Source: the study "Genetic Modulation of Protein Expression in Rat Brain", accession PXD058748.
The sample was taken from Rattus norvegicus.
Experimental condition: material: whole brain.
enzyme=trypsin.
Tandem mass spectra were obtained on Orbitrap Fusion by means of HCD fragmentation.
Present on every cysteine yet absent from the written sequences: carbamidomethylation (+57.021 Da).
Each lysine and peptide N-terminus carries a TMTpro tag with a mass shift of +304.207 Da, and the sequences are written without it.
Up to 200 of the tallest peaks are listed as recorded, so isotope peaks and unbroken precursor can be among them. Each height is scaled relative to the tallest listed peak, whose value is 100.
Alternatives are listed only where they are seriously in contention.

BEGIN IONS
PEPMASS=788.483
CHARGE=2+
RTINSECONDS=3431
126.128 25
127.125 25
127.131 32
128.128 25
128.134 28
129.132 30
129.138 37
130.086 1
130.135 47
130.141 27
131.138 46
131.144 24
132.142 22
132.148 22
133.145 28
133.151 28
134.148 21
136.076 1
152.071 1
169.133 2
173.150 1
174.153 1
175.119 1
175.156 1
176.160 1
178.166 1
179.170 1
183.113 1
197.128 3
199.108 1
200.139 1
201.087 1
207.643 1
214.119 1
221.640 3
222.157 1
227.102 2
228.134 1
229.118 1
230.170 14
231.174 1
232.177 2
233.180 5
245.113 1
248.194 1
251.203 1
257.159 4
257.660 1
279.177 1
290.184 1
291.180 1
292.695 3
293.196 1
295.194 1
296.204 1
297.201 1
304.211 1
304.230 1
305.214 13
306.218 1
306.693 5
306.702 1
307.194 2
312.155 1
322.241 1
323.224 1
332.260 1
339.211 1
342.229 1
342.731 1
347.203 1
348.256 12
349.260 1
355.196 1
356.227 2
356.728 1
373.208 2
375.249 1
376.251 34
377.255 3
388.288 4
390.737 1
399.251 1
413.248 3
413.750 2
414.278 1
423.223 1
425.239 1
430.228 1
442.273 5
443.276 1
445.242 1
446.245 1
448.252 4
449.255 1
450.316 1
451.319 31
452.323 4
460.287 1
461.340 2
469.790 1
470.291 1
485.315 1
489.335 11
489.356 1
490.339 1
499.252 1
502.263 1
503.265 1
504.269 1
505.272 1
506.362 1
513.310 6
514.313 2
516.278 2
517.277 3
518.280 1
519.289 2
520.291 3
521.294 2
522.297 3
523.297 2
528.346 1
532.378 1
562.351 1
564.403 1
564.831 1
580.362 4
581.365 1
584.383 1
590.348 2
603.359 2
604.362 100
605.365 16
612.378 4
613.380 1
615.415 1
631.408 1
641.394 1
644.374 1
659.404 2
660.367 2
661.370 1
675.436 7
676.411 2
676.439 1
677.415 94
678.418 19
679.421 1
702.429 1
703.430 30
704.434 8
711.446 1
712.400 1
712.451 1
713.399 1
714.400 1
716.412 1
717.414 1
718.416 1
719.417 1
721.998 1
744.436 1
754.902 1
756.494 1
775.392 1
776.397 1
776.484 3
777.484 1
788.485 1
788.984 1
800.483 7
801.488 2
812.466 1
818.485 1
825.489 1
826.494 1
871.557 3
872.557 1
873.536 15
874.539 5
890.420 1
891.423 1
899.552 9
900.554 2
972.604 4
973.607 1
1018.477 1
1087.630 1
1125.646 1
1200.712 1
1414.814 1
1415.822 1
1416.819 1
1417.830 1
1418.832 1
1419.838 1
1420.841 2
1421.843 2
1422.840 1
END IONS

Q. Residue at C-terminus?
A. Lysine (K)

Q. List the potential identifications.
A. ALDVPVPEK (secure, 99%)

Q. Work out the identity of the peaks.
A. 451.32 y1 +K; 580.36 y2 +E; 677.42 y3 +P; 776.48 y4 +V; 873.54 y5 +P; 972.60 y6 +V; 1087.63 y7 +D; 1200.71 y8 +L; 376.25 b1 +A; 489.34 b2 +L; 604.36 b3 +D; 703.43 b4 +V; 800.48 b5 +P; 899.55 b6 +V; 1125.65 b8 +PE; 562.35 y2-H2O; 659.40 y3-H2O; 348.26 a1; 461.34 a2; 675.44 a4; 871.56 a6; 788.49 precursor++; 169.13 internal VP-CO; 197.13 internal VP; 199.11 internal PE-CO; 227.10 internal PE; 229.12 internal LD; 312.16 internal DVP; 423.22 internal PVPE; 425.24 internal LDVP; 305.21 intact tag; 126.13 reporter; 127.13 reporter; 127.13 reporter; 128.13 reporter; 128.13 reporter; 129.13 reporter; 129.14 reporter; 130.14 reporter; 130.14 reporter; 131.14 reporter; 131.14 reporter; 132.14 reporter; 132.15 reporter; 133.15 reporter; 133.15 reporter; 134.15 reporter; 306.22 intact tag iso1; 349.26 a1 iso1; 377.26 b1 iso1; 452.32 y1 iso1; 490.34 b2 iso1; 581.37 y2 iso1; 605.37 b3 iso1; 676.44 a4 iso1; 678.42 y3 iso1; 679.42 y3 iso2; 704.43 b4 iso1; 777.48 y4 iso1; 788.98 precursor++ iso1; 801.49 b5 iso1; 872.56 a6 iso1; 874.54 y5 iso1; 900.55 b6 iso1; 973.61 y6 iso1